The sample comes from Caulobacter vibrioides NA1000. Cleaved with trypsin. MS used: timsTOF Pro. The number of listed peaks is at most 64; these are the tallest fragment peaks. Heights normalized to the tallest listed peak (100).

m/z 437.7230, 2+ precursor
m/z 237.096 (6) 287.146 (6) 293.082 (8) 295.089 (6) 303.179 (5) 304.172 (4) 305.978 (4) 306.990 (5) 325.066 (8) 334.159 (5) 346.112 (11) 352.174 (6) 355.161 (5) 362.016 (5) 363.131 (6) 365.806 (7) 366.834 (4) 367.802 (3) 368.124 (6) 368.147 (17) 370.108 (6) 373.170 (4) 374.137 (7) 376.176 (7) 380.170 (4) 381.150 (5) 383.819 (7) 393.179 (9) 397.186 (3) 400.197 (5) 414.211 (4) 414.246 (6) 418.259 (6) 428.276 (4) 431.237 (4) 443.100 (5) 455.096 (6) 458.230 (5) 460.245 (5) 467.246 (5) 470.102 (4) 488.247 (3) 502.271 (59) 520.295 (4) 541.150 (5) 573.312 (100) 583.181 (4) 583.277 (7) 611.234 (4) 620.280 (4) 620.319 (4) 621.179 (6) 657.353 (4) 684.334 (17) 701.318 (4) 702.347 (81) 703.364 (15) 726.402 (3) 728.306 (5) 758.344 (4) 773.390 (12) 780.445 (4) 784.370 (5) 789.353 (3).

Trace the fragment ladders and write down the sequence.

Precursor (2+) at m/z 437.7230: neutral mass 873.431 Da.

Start at 19.018 (water plus a proton) and follow the y series from the C-terminus:
y2 303.179: +284.161 = tentatively Q + R, order unknown
y3 431.237: +128.058 = Q
y4 502.271: +71.034 = A
y5 573.312: +71.041 = A
y6 702.347: +129.035 = E
y7 773.390: +71.043 = A
From the final y ion to the full peptide (MH+): 101.05 = T

Result: TAEAAQ(284.161 Da), incomplete where a mass is shown.

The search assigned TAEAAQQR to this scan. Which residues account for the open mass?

QR accounts for the 284.161 gap (calc. 284.160).
Its calculated mass is 873.430 Da, and the precursor gives 873.431.

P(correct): 0.99
Ions assigned:
303.18: y2+ +QR
431.24: y3+ +Q
502.27: y4+ +A
573.31: y5+ +A
702.35: y6+ +E
773.39: y7+ +A
373.17: b4+
414.21: y3-NH3+
684.33: y6-H2O+
355.16: b4-H2O+